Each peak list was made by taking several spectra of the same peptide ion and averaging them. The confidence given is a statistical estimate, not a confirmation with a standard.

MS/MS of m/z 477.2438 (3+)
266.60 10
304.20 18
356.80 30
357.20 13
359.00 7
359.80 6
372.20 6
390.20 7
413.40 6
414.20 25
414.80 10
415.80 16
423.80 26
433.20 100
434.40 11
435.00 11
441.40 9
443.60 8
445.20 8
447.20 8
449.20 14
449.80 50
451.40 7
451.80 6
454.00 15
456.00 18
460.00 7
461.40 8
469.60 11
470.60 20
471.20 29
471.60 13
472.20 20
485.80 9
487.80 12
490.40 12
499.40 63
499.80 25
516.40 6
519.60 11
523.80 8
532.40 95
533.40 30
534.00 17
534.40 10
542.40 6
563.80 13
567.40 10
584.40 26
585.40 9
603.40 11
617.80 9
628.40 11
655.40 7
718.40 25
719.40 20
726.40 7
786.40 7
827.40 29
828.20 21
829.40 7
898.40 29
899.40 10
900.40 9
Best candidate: LEDLLQDAVEER (confidence 99%)
Mods: none; Molecular formula: C60H100N16O24; Calculated monoisotopic mass: 1428.7096 Da; Explained intensity: 57%; Cleavages seen: 8 of 11; Order not shown by the fragments: L1-L4
Peak labels: 304.20 -> y2 | 433.20 -> y3 | 532.40 -> y4 | 603.40 -> y5 | 718.40 -> y6 | 423.80 -> y7(2+) | 471.20 -> b4 | 584.40 -> b5 | 356.80 -> b6(2+) | 827.40 -> b7 | 414.20 -> b7(2+) | 898.40 -> b8 | 449.80 -> b8(2+) | 499.40 -> b9(2+) | 563.80 -> b10(2+) | 628.40 -> b11(2+) | 434.40 -> y3 isotope | 533.40 -> y4 isotope | 585.40 -> b5 isotope | 899.40 -> b8 isotope

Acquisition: Organism(s): Danio rerio. Fragmentation = CID. Fragment masses are of low resolution, good to about 0.5 m/z.